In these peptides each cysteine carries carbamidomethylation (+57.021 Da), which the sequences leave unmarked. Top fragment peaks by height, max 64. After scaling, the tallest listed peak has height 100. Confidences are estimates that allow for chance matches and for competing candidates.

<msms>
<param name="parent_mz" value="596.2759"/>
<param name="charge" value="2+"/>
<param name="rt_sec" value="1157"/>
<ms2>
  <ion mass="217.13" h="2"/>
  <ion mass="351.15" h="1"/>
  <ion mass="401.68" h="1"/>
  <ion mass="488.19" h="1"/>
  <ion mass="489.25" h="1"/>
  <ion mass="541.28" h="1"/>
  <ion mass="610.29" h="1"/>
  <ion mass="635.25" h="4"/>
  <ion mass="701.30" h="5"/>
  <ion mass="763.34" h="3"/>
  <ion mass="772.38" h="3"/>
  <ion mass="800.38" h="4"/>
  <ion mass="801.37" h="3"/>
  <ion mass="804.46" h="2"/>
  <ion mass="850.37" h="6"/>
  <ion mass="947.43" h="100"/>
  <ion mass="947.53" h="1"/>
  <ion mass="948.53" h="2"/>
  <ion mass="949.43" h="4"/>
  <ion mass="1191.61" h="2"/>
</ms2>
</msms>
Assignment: MIPSKPMCVE 0.80
Observed mass: 1190.537 Da
Assigned peaks:
947.43: y(8)
850.37: y(7)
635.25: y(5)
763.34: y(6)

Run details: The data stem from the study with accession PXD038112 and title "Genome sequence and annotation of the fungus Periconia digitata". Sample origin: Periconia digitata. Recorded for this sample: strain: Y3 (CNCM I-4278); material: mycelium. Protein digestion was performed with trypsin. Source instrument: timsTOF Pro.